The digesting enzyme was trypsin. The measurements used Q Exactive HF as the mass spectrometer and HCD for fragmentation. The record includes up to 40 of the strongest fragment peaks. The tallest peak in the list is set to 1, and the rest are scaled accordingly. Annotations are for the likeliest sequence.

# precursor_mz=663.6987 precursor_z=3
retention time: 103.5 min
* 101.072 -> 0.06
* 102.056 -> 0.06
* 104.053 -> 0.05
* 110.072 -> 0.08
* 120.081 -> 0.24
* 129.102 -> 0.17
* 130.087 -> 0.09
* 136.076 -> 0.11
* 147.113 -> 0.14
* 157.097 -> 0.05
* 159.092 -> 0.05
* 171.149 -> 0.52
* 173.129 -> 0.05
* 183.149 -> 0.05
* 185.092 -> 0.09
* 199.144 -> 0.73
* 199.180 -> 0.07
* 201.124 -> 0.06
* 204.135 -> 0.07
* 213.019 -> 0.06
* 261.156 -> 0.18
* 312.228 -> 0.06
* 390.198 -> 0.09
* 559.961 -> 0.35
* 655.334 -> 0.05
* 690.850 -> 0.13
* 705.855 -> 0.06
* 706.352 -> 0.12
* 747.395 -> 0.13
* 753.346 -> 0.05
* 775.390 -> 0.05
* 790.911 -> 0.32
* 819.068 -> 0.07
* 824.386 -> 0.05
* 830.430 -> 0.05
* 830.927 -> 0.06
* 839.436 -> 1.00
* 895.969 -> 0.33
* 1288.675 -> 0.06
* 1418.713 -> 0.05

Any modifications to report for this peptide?
No modifications to list.

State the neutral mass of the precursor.
The value is 1988.074 Da, the product of (m/z − 1.00728) and 3.

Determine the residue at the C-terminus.
Residue: lysine (K).

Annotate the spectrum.
- 147.113: y1 +K
- 204.135: y2 +G
- 261.156: y3 +G
- 390.198: y4 +E
- 753.346: y7 +AYE
- 824.386: y8 +A
- 655.334: y12^2
- 690.850: y13^2 +A
- 747.395: y14^2 +L
- 790.911: y15^2 +S
- 839.436: y16^2 +P
- 559.961: y16^3
- 895.969: y17^2 +L
- 199.144: b2 +VV
- 312.228: b3 +L
- 129.102: y1-H2O
- 130.087: y1-NH3
- 830.430: y16-H2O^2
- 830.927: y16-NH3^2
- 171.149: a2
- 157.097: int(PS-CO)
- 173.129: int(SL-CO)
- 185.092: int(PS)
- 201.124: int(SL)
- 102.056: imm. E
- 136.076: imm. Y

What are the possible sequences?
VVLPSLACLRIAAYEEGGK
Posterior probability: 0.99
Close rivals: none in contention